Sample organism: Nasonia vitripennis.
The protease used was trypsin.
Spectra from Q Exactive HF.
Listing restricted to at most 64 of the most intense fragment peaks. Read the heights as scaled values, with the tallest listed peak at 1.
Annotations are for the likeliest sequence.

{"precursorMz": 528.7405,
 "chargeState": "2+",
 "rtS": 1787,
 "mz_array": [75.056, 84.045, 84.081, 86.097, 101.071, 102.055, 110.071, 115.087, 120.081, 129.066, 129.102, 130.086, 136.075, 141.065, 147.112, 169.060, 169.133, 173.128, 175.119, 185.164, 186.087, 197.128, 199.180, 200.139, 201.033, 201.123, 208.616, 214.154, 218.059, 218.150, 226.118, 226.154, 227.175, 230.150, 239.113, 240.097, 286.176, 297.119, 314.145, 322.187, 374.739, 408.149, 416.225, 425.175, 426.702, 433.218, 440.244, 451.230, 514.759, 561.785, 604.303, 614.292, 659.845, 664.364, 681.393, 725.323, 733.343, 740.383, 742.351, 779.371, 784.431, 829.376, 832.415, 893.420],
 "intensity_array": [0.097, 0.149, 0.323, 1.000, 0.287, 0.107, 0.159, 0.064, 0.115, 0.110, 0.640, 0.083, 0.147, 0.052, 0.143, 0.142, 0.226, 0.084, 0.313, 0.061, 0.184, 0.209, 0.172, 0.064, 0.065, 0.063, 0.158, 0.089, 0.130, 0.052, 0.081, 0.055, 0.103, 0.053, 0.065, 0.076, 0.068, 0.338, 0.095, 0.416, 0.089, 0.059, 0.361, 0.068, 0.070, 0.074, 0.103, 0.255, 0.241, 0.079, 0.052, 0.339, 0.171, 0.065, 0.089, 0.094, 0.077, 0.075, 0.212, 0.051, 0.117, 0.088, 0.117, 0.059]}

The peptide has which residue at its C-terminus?
The residue is arginine (R).

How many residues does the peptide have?
It contains 8 residues.

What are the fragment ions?
y1 +R = 175.119, y2 +F = 322.187, y3 +E = 451.230, y4 +Y = 614.292, y5 +Q = 742.351, y3-H2O = 433.218, y5-NH3 = 725.323, y6-H2O^2 = 426.702, b2-H2O = 169.060, b3-H2O = 297.119, b4-H2O = 425.175, a1 = 102.055, internal-GQQ = 314.145, immonium E-H2O = 84.045, immonium Q = 101.071, immonium F = 120.081, immonium Y = 136.075

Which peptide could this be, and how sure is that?
EGQQYEFR
Certainty: 0.99

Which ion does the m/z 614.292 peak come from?
Peak at m/z 614.292, assigned y4: the last 4 residues (YEFR), charge 1+.

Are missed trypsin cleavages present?
No.

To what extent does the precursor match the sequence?
Computed m/z 528.7409, giving -0.7 ppm error.

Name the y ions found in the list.
y1, y2, y3, y4 and y5.